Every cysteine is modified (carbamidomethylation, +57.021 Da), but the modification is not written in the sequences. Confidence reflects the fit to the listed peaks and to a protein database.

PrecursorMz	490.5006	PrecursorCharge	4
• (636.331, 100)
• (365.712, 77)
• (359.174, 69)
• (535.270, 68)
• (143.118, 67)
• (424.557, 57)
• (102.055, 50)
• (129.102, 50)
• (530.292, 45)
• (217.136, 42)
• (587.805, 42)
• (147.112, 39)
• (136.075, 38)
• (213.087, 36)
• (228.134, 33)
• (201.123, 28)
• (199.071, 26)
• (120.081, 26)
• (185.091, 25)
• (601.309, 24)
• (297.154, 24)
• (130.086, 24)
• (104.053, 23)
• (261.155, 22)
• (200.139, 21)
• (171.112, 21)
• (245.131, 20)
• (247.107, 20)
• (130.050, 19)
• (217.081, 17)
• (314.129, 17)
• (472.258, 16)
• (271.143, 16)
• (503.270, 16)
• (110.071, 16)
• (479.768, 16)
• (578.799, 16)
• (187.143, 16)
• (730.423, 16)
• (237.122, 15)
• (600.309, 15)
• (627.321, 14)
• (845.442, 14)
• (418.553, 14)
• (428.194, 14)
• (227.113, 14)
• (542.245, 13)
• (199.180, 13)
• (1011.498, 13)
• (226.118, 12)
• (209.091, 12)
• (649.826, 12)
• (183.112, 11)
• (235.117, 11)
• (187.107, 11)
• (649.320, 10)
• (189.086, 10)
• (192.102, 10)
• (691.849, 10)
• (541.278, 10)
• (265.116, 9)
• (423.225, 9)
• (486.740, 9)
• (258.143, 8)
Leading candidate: MINLSEPDTIDERAINK (confidence 0.99)
Theoretical neutral mass: 1957.9779 Da
Backbone bonds with an ion: 11 of 16
Taxon: Homo sapiens
Precursor neutral mass: 1957.973 Da
Order not fixed by the main ion series: M1-I2, S5-E6, E12-I15
Fragment assignments:
- immonium E, 102.055
- immonium M, 104.053
- y1-H2O+, 129.102
- y1-NH3+, 130.086
- y1+, 147.112
- internal-LS-H2O, 183.112
- internal-PD-CO, 185.091
- internal-SE-CO, 189.086
- internal-SE-H2O, 199.071
- internal-IN-CO, 200.139
- internal-LS, 201.123
- internal-PD, 213.087
- internal-SE, 217.081
- a2+, 217.136
- internal-IN, 228.134
- b2+, 245.131
- y2+, 261.155
- b3+, 359.174
- y6++, 365.712
- y7++, 423.225
- y11+++, 424.557
- b4+, 472.258
- y8++, 479.768
- y9++, 530.292
- b5-H2O+, 541.278
- internal-PDTID, 542.245
- y10-H2O++, 578.799
- y10++, 587.805
- y11-H2O++, 627.321
- y11++, 636.331
- y12-H2O++, 691.849
- y6+, 730.423
- y7+, 845.442

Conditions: Sampled organism(s): Homo sapiens. Conditions of this sample: material: colorectal tissue, microdissected cells (FFPE); clinical group: normal mucosa. The protease here was trypsin. Fragmentation | HCD.